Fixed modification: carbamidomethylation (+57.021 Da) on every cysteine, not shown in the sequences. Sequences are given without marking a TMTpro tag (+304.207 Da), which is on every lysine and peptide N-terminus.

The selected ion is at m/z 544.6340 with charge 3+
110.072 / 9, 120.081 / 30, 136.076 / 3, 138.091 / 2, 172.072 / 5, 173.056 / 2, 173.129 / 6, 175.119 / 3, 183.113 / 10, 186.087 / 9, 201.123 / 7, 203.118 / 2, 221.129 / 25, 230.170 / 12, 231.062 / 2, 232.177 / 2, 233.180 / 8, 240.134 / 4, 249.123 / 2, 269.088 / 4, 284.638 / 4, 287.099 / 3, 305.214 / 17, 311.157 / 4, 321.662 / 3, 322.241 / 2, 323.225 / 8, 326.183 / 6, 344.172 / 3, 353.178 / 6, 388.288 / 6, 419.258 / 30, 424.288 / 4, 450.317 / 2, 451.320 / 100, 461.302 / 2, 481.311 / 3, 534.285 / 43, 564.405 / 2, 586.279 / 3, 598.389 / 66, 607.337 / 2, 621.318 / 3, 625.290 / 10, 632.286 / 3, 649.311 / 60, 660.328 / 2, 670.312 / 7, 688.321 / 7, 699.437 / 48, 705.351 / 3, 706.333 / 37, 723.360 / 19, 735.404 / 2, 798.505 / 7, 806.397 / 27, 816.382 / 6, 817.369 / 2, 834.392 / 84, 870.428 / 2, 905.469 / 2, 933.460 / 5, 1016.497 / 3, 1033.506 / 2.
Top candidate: NDDGQVTFK
Confidence: very strong
PTMs: only the fixed ones
Chemical formula: C59[13C]14H116N14[15N]4O23
Error: -0.6 ppm
Intensity explained: 80%
Protein: Fatty acid-binding protein, epidermal (LOC103052764, A0A9F2R0R4)
Measured neutral mass: 1630.880 Da
Assignments: y1+ 451.320, b5+ 834.392, y2+ 598.389, b3+ 649.311, y3+ 699.437, b2+ 534.285, b4+ 706.333, Imm-F 120.081, b1+ 419.258, a5+ 806.397, TF-CO internal 221.129, whole tag 305.214, VT-H2O internal 183.113, GQ internal 186.087, VT internal 201.123, b4-H2O+ 688.321, y4+ 798.505, b5-H2O+ 816.382, VT-CO internal 173.129, b6+ 933.460, b7-H2O+ 1016.497, a3+ 621.318, b3-NH3+ 632.286, TF internal 249.123, DD internal 231.062, DG internal 173.056, b5-NH3+ 817.369, a6+ 905.469

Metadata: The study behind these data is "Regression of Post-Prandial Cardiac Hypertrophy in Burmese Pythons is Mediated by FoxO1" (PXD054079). Species: Python bivittatus. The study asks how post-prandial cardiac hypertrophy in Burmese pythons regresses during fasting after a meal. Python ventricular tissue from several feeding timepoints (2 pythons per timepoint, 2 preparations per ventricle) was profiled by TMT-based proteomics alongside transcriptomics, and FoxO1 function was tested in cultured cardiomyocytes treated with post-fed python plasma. Conditions of this sample: material: heart ventricle tissue; mixed: pooled feeding timepoints (TMT multiplex). The proteins underwent trypsin digestion. Note that the instrument was Q Exactive HF-X. These are deconvoluted peaks, so an ion of higher charge, the precursor included, can appear at its 1+ m/z.